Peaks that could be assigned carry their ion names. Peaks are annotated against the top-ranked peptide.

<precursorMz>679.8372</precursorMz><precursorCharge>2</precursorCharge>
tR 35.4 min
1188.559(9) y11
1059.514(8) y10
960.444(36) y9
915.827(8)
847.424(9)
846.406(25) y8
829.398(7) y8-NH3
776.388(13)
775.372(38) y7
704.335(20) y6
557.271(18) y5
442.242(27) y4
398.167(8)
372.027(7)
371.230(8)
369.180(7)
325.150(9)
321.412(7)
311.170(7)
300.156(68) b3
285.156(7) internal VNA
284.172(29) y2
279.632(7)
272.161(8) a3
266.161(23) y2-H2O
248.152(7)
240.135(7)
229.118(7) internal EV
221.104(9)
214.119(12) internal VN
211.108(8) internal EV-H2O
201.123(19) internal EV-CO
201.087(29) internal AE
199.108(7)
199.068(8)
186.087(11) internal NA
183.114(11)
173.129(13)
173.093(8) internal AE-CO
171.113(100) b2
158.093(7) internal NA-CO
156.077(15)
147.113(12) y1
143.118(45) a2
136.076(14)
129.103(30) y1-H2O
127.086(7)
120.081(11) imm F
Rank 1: VAEVNAAFDSAHK (0.99)
Modified residues: none; Chemical formula: C59H91N17O20; Theoretical neutral mass: 1357.6626 Da; Precursor error: -2.0 ppm; Bond coverage: 10 of 12; Order not fixed by the main ion series: V1-A2, S10-A11

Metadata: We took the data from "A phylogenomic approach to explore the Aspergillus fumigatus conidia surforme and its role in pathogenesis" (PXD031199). The sample: material: conidial surface peptides (trypsin shaving); medium: potato dextrose agar. Digestion: trypsin. Note that the instrument was Q Exactive HF.